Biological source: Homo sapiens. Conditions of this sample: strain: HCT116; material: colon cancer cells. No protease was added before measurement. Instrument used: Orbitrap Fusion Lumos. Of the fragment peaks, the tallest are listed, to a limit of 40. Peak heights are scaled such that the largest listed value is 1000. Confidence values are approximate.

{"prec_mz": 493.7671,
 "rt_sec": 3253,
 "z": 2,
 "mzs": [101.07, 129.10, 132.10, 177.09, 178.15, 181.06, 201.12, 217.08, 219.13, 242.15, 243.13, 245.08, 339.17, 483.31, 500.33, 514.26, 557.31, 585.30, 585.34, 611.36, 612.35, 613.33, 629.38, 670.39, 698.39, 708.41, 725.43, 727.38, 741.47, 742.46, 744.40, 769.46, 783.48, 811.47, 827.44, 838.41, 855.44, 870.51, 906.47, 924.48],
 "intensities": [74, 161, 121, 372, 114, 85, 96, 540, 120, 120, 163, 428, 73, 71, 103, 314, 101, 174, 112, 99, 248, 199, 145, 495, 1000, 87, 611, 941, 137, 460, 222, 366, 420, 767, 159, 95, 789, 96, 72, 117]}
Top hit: DELRVNQL
Confidence: 99%
Modifications: none | Formula: C41H71N13O15 | Intensity explained: 51% | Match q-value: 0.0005 | Taxon: Homo sapiens | Order taken from the database: D1-E2
Labelled peaks:
b6: 727.38
b7: 855.44
y6-NH3: 725.43
a2: 217.08
y6: 742.46
b2: 245.08
b4: 514.26
y5-NH3: 612.35
b5: 613.33
y2-NH3: 243.13
a7: 827.44
y5: 629.38
y1: 132.10
y2-H2O: 242.15
a5: 585.34
b7-NH3: 838.41
immonium Q: 101.07
internal-LRVN: 483.31